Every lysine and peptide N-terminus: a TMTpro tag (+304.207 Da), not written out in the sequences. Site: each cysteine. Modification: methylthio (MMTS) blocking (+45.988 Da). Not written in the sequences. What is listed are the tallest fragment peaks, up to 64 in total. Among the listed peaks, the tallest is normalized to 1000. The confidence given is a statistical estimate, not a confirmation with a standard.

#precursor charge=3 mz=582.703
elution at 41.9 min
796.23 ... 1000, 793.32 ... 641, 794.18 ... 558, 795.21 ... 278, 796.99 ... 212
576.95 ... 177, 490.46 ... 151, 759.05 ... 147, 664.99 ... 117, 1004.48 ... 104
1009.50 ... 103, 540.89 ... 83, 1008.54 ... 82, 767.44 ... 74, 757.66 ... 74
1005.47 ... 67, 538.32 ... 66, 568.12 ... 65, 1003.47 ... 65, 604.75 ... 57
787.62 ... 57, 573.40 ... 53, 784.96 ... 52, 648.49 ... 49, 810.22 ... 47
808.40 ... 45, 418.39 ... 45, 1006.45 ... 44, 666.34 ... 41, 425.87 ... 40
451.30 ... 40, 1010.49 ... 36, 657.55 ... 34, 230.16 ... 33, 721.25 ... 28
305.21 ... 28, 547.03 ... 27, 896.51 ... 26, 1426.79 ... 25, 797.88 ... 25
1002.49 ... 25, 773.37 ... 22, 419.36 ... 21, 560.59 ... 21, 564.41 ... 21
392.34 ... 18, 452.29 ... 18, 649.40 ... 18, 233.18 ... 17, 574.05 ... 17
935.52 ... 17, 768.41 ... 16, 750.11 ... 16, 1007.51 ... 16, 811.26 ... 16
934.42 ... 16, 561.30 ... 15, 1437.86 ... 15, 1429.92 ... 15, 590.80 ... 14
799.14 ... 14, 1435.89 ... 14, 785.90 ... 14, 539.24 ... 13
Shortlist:
1. LKETQSK (confidence 90%)
Modifications: only the fixed ones | Chemical formula: C59[13C]21H139N13[15N]6O22 | Intensity explained: 18% | Bond coverage: 6 of 6 | Taxon: Homo sapiens | Precursor neutral mass: 1745.087 Da | Residues whose order the peaks leave open: none
Identified fragments: b1 (418.39), b2^2+ (425.87), y1 (451.30), b3^2+ (490.46), y2 (538.32), y2 M+1 (539.24), b4^2+ (540.89), parent-18^3+ (576.95), b5^2+ (604.75), y6^2+ (664.99), y3 (666.34), y4 (767.44), y4 M+1 (768.41), y5 (896.51)

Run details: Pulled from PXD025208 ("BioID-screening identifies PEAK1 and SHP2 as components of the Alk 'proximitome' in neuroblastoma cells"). Sampled organism(s): Homo sapiens. Recorded for this sample: strain: neuroblastoma cell line expressing inducible ALK-BirA*; material: cells; extract: streptavidin pull-down of biotinylated proteins. Cleaved with trypsin. Spectra were recorded on Orbitrap Fusion Lumos using CID fragmentation. The fragment scans are low resolution (about ±0.5 m/z).